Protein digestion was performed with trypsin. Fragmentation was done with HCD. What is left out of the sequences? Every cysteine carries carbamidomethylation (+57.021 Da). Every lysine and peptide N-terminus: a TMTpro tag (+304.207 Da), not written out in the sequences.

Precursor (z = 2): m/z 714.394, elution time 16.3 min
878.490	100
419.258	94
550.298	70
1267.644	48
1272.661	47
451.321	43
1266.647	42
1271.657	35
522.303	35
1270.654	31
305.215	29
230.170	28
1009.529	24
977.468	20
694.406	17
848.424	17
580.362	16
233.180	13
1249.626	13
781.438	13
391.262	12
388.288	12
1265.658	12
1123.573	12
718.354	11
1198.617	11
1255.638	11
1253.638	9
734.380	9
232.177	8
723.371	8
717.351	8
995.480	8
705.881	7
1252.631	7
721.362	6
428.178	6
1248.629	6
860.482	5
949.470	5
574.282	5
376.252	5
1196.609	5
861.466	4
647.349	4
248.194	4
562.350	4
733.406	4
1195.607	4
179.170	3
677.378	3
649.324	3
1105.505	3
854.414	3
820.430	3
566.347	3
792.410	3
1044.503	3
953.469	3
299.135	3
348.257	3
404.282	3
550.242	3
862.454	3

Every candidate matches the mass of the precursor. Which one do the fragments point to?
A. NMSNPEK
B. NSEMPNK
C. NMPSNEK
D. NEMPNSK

C, peptide NMPSNEK. Matched b and y ions by option: 8 for A, 4 for B, 12 for C and 4 for D.

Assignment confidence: 0.99
Fragment matches:
  299.135 internal PSN
  305.215 tag ion
  391.262 a(1)
  419.258 b(1)
  428.178 internal PSNE
  451.321 y(1)
  522.303 a(2)
  550.298 b(2)
  562.350 y(2)-H2O
  580.362 y(2)
  647.349 b(3)
  677.378 y(3)-NH3
  694.406 y(3)
  705.881 precursor-NH3 2+
  717.351 b(4)-NH3
  734.380 b(4)
  781.438 y(4)
  820.430 a(5)
  848.424 b(5)
  860.482 y(5)-H2O
  861.466 y(5)-NH3
  878.490 y(5)
  949.470 a(6)
  977.468 b(6)
  1009.529 y(6)